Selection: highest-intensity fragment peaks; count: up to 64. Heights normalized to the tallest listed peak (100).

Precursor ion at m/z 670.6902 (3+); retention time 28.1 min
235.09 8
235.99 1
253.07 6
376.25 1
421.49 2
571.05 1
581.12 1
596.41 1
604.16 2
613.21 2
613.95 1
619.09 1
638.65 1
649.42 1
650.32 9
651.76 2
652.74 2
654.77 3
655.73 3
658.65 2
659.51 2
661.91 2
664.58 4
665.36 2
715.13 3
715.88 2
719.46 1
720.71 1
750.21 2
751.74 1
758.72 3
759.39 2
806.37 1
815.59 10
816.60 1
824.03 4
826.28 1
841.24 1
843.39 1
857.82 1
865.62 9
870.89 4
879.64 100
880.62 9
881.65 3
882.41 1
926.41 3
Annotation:
y2: 253.07
b12++: 815.59
b13++: 879.64
y2-H2O: 235.09
Proposed peptides:
1. [TMT6plex]-EVINRPFTNESLQPH, probability 99%
Modifications: a TMT 6/10/11-plex tag on the N-terminus | Matched intensity: 55% | Bonds covered: 2 of 14 | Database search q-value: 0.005 | Taxon: Homo sapiens | Neutral mass: 2009.049 Da | Specificity: one end was not made by the enzyme

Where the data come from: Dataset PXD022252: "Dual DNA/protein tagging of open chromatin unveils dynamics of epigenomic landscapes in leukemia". Source organism: Homo sapiens. The sample: material: nuclear lysate; extract: streptavidin enrichment of biotin-tagged chromatin proteins. For digestion, trypsin was used. Fragment spectra were generated by CID and measured on LTQ Orbitrap. Expect fragment mass errors of up to 0.5 m/z.